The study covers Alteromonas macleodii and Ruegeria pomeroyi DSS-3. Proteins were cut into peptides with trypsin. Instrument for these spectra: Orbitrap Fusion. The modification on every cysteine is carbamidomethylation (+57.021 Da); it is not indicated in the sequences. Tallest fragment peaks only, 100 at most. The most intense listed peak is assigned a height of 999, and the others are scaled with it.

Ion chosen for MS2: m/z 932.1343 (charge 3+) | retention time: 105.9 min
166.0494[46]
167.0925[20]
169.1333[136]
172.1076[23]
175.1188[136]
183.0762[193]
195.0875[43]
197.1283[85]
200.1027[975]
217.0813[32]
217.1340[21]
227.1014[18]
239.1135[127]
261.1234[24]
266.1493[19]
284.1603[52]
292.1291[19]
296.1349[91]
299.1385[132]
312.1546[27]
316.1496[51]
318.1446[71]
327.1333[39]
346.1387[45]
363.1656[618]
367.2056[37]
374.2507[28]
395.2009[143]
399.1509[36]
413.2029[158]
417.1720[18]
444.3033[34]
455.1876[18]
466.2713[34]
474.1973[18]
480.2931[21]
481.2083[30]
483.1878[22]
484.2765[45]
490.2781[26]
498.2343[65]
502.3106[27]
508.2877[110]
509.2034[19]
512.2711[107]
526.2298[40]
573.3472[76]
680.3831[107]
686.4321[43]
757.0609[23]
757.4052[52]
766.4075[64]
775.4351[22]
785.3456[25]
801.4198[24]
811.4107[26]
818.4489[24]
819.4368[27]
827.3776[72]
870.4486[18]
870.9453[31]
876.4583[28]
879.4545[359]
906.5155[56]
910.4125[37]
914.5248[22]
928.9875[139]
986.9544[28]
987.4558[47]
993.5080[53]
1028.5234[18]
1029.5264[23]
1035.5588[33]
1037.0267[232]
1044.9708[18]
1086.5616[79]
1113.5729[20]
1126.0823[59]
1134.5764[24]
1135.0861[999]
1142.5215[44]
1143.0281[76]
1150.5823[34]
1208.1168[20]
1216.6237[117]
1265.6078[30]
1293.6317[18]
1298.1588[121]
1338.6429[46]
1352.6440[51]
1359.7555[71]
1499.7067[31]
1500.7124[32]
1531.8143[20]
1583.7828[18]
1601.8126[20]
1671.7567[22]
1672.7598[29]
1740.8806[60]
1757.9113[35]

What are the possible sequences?
AQYYPVSEVPEGDTVLDISGTELRR
Chance of being right: 0.99

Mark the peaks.
y1+	175.1188
y3+	444.3033
y4+	573.3472
y7+	818.4489
y8++	466.2713
y12+	1359.7555
y12++	680.3831
y14+	1531.8143
y14++	766.4075
y16+	1757.9113
y16++	879.4545
y17++	928.9875
y18++	993.5080
y19++	1037.0267
y20++	1086.5616
y21++	1135.0861
y22++	1216.6237
y22+++	811.4107
y23++	1298.1588
b2+	200.1027
b3+	363.1656
b4+	526.2298
y7-NH3+	801.4198
y9-NH3+	1029.5264
y14-H2O++	757.4052
y16-NH3+	1740.8806
y16-H2O++	870.4486
y16-NH3++	870.9453
y21-H2O++	1126.0823
y22-NH3++	1208.1168
b2-NH3+	183.0762
b3-NH3+	346.1387
b4-NH3+	509.2034
a2+	172.1076
a4+	498.2343
internal-PV-CO	169.1333
internal-PV	197.1283
internal-SE	217.0813
internal-PE	227.1014
internal-YP	261.1234
internal-PVS-H2O	266.1493
internal-PVS	284.1603
internal-QY	292.1291
internal-YY-CO	299.1385
internal-VSE	316.1496
internal-YY	327.1333
internal-PEGD	399.1509
internal-PVSE	413.2029
internal-PVSEV	512.2711
Probably co-isolated: THGVLPVDGPFGDFSDDEGYIAQAKR (3+), giving b2+ 239.1135, b3+ 296.1349, y3+ 374.2507, b4+ 395.2009, y4+ 502.3106, b5+ 508.2877, y6+ 686.4321, b8+ 819.4368, b9+ 876.4583, y8+ 906.5155, y9+ 1035.5588, y10+ 1150.5823, y11+ 1265.6078, y12+ 1352.6440, y13+ 1499.7067, y15+ 1671.7567